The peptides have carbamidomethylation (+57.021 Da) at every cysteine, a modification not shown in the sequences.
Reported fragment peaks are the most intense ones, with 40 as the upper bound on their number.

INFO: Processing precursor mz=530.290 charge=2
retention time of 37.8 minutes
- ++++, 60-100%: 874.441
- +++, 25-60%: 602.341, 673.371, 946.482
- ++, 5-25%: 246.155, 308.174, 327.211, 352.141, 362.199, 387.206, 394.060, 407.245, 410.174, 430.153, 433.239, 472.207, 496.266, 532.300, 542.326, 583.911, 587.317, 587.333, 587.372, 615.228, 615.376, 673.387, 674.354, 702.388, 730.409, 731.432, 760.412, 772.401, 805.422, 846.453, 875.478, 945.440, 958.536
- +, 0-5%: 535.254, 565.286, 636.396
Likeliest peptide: LAAMAAVWAR [high]
Elemental formula: C48H78N14O11S
Theoretical neutral mass: 1058.5695 Da
Share of listed intensity explained: 26%
Stretches of unproven order: A2-M4, A6-W8, A9-R10
Peak labels: 673.37 (y6) | 602.34 (y5) | 946.48 (y9) | 387.21 (b4) | 246.16 (y2)

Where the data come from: Sample from Caulobacter vibrioides NA1000. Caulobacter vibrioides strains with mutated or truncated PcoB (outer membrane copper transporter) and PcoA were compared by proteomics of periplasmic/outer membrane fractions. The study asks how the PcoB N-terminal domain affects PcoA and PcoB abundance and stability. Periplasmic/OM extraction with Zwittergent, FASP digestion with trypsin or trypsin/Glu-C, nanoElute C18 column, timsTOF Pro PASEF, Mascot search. Experimental condition: strain: NA1000; medium: PYE. Proteolysis: trypsin. Data acquired on timsTOF Pro.